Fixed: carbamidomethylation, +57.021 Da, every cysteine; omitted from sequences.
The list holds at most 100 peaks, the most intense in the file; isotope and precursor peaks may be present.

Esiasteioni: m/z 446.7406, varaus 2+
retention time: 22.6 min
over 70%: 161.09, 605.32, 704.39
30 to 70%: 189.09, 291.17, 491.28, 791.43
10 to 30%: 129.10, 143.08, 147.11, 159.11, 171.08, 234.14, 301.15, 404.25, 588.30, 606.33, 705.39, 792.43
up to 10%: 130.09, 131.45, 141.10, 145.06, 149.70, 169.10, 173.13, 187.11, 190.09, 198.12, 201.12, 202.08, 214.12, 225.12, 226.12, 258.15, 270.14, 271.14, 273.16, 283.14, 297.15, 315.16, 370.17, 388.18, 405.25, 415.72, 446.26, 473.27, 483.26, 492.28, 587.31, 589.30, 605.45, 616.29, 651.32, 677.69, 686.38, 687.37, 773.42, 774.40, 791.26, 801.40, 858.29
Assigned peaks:
ion	m/z
y6	605.32
y7	704.39
a2	161.09
b2	189.09
y8	791.43
y5	491.28
y3	291.17
int SV-28	159.11
y7 M+1	705.39
y6 M+1	606.33
y4	404.25
y6-17	588.30
y8 M+1	792.43
b2-18	171.08
y2	234.14
y1-18	129.10
int SVN	301.15
y1	147.11
b3-18	270.14
y6-18	587.31
int VN	214.12
y5 M+1	492.28
int SV	187.11
y8-17	774.40
int GS	145.06
int NS	202.08
y8-18	773.42
y7-17	687.37
int SVN-18	283.14
y5-18	473.27
y4 M+1	405.25
y6-17 M+1	589.30
b3-18 M+1	271.14
y3-18	273.16
y7-18	686.38
y1-17	130.09
int SL-28	173.13
int SLG	258.15
int NSL	315.16
int SV-18	169.10
int SL	201.12
b2 M+1	190.09
int NSL-18	297.15
Likeliest peptide: TSVNSLGSK, probability 0.99
Chemical formula: C36H65N11O15 | Calculated mass: 891.4662 Da | Mass error: +0.5 ppm | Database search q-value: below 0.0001 | Species: Homo sapiens | Measured neutral mass: 891.467 Da | Termini: one end was not made by the enzyme

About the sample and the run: The sample was sourced from Homo sapiens. The sample: material: L-PRF conditioned medium; extract: conditioned medium, 3 kDa ultrafiltration. Digestion enzyme: trypsin. Which instrument and fragmentation? LTQ Orbitrap Elite and HCD.